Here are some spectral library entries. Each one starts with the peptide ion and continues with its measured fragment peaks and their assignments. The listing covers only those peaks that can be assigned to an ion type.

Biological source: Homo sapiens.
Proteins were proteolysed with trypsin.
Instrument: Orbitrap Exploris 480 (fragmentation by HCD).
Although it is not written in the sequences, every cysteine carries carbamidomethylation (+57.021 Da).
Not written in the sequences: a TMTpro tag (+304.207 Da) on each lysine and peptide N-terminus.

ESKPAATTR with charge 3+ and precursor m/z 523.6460
112.09	189	imm R-17
158.09	201	y(1)-17
175.12	999	y(1)
259.14	162	y(2)-17
276.17	151	y(2)
305.21	239	cleaved tag
377.21	117	y(3)
434.26	260	b(1)
448.25	85	y(4)
477.30	668	b(3)(2+)
521.29	99	b(2)
561.34	297	b(5)(2+)
568.34	148	y(8)(2+)
596.86	198	b(6)(2+)
599.31	152	y(6)-17
616.34	742	y(6)
Estimated confidence: 0.99

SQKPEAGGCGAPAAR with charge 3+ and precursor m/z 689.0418
112.09	50	imm R-17
141.10	51	int AP-28
158.09	62	y(1)-17
169.10	88	int AP
175.12	393	y(1)
229.13	53	y(2)-17
240.13	62	int APA
246.16	41	y(2)
305.21	216	cleaved tag
392.25	144	b(1)
397.22	205	y(4)-17
414.25	202	y(4)
476.81	250	b(3)(2+)
485.28	63	y(5)
520.30	128	b(2)
542.30	105	y(6)
589.85	106	b(5)(2+)
702.34	50	y(7)
759.36	73	y(8)
773.41	58	y(13)(2+)
790.92	110	b(10)(2+)
816.38	247	y(9)
826.44	81	b(11)(2+)
837.44	43	y(14)(2+)
887.42	384	y(10)
1016.46	74	y(11)
1096.49	59	y(12)-17
1113.51	999	y(12)
Estimated confidence: 0.99

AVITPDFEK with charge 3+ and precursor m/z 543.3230
120.08	545	imm F
171.11	28	int TP-28
185.09	205	int PD-28
197.13	24	int IT-18
199.11	25	int TP
213.09	586	int PD
215.14	33	int IT
249.12	48	int FE-28
277.12	36	int FE
281.68	25	y(2)-18(2+)
305.21	205	cleaved tag
314.13	41	int TPD
348.26	115	a(1)
360.16	77	int PDF
376.25	667	b(1)
447.32	119	a(2)
451.32	696	y(1)
461.20	25	int TPDF
470.26	21	y(5)(2+)
475.32	999	b(2)
560.41	72	a(3)
562.35	94	y(2)-18
580.36	347	y(2)
588.40	599	b(3)
661.46	40	a(4)
671.44	81	b(4)-18
689.45	273	b(4)
727.43	212	y(3)
824.45	26	y(4)-18
842.46	198	y(4)
901.53	65	b(6)
939.51	58	y(5)
Estimated confidence: 0.99

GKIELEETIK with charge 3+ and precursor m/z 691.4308
305.21	416	cleaved tag
362.24	126	b(1)
397.77	149	b(2)(2+)
451.32	999	y(1)
454.32	132	b(3)(2+)
518.84	416	b(4)(2+)
564.40	400	y(2)
575.38	174	b(5)(2+)
639.90	282	b(6)(2+)
665.45	372	y(3)
704.42	303	b(7)(2+)
745.94	188	b(8)-18(2+)
754.94	364	b(8)(2+)
794.49	242	y(4)
923.54	191	y(5)
1149.75	77	b(5)
1165.66	139	y(7)
Estimated confidence: 0.99

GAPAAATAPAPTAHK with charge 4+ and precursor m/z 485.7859
110.07	396	imm H
141.10	220	int AP-28
145.10	95	int AT-28
155.08	173	int AT-18
169.10	243	int AP
171.11	62	int PT-28
173.09	70	int AT
181.10	96	int PT-18
199.11	61	int PT
240.13	60	int APA
252.13	112	int TAP-18
270.14	71	int TAP
294.69	246	y(2)(2+)
305.21	293	cleaved tag
330.21	164	y(3)(2+)
342.54	59	y(7)(3+)
362.24	139	b(1)
380.74	137	y(4)(2+)
405.28	101	a(2)
420.26	49	y(5)-18(2+)
429.26	638	y(5)(2+)
433.27	999	b(2)
451.32	617	y(1)
464.78	126	y(6)(2+)
513.31	170	y(7)(2+)
573.37	160	a(4)
588.38	297	y(2)
601.36	996	b(4)
659.42	135	y(3)
672.40	364	b(5)
743.44	100	b(6)
760.46	76	y(4)
857.52	133	y(5)
Estimated confidence: 0.99

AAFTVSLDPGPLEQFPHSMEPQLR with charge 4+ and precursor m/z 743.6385
110.07	245	imm H
120.08	415	imm F
155.08	319	int PG
169.10	73	int VS-18
173.13	317	int TV-28
175.12	220	y(1)
183.15	234	int PL-28
187.11	99	int VS
201.12	194	int TV
211.14	105	int PL
235.12	96	int PH
252.13	106	int PGP
305.21	102	cleaved tag
316.15	108	int SLD
339.20	257	int PQL
340.19	105	int PLE
365.22	100	int PGPL
376.25	236	b(1)
447.29	457	b(2)
468.25	77	int PLEQ
494.26	111	int PGPLE
496.29	67	y(4)-17
499.25	86	y(8)(2+)
513.31	456	y(4)
547.77	70	y(9)(2+)
566.36	78	a(3)
594.36	619	b(3)
642.36	82	y(5)
677.39	435	b(4)-18
695.40	699	b(4)
773.40	131	y(6)
776.46	88	b(5)-18
794.47	174	b(5)
860.43	298	y(7)
863.49	244	b(6)-18
881.51	120	b(6)
883.44	71	y(15)(2+)
931.97	133	y(16)(2+)
997.49	149	y(8)
1094.54	999	y(9)
1109.62	86	b(8)
1241.61	244	y(10)
1369.67	139	y(11)
1498.71	80	y(12)
Estimated confidence: 0.99